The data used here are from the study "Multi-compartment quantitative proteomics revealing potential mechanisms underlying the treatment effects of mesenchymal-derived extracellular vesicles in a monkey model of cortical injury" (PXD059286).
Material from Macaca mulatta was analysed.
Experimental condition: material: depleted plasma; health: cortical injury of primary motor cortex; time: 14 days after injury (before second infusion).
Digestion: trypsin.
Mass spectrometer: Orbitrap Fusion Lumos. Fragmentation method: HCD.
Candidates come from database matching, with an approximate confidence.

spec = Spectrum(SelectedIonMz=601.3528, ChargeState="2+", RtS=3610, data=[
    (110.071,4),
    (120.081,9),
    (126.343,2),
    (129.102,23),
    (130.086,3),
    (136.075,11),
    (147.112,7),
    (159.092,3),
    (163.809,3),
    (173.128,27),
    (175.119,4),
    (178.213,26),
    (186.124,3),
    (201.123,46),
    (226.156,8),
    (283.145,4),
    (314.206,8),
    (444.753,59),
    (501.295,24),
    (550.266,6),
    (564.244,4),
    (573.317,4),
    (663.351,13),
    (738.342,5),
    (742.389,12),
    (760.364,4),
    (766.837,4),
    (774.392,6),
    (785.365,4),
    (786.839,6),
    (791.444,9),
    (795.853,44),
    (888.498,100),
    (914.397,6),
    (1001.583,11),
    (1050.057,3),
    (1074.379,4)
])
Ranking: {"SLLPKLSC[+57.0215]GVK": 0.99}
PTMs: carbamidomethylation on C8; Monoisotopic mass: 1200.6900 Da; Error: +0.8 ppm; Matched intensity: 66%; Backbone bonds with an ion: 6 of 10; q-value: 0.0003; Stretches of unproven order: S1-L2, S7-V10
Peak annotations:
mz,ion
129.102,y1-18
130.086,y1-17
147.112,y1
173.128,a2
201.123,b2
226.156,internal PK
314.206,b3
444.753,y8(2+)
501.295,y9(2+)
550.266,y5
663.351,y6
791.444,y7
888.498,y8
1001.583,y9